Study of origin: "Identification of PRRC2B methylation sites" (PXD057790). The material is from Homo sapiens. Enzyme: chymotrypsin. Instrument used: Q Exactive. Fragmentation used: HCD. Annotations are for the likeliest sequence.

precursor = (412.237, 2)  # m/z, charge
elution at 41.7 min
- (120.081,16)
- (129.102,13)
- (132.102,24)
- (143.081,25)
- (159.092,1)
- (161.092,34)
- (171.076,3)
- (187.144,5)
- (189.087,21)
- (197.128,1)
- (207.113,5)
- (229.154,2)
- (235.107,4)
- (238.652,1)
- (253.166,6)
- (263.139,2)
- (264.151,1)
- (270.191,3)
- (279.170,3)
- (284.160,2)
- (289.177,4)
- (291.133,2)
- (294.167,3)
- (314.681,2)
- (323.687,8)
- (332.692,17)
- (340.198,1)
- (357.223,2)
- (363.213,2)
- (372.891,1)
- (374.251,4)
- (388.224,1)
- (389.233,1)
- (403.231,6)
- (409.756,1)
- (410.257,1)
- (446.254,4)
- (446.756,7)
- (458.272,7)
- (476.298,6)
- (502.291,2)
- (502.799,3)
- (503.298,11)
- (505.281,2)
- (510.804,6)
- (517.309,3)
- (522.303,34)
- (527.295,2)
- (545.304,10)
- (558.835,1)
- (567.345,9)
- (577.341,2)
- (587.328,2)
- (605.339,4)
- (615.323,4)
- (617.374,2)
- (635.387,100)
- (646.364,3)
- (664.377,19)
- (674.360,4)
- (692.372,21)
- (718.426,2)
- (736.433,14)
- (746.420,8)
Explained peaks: 132.102 -> y1 +L, 279.170 -> y2 +F, 522.303 -> y4 +RS, 635.387 -> y5 +I, 736.433 -> y6 +T, 189.087 -> b2 +ST, 458.272 -> b4 +IR, 545.304 -> b5 +S, 692.372 -> b6 +F, 505.281 -> y4-NH3, 617.374 -> y5-H2O, 718.426 -> y6-H2O, 171.076 -> b2-H2O, 284.160 -> b3-H2O, 527.295 -> b5-H2O, 264.151 -> b5-H2O(2+), 674.360 -> b6-H2O, 161.092 -> a2, 517.309 -> a5, 664.377 -> a6, 403.231 -> parent-H2O(2+), 207.113 -> internal-SF-CO, 235.107 -> internal-SF, 270.191 -> internal-IR, 357.223 -> internal-IRS, 120.081 -> imm. F
Sequence: STIRSFL (99%)
Modifications: none
Monoisotopic mass: 822.4600 Da
Explained intensity: 66%
Backbone bonds with an ion: 6 of 6
Protein: Eukaryotic translation initiation factor 3 subunit L (EIF3L, Q9Y262)
Protein's organism: Homo sapiens
Residues the ladder does not order: none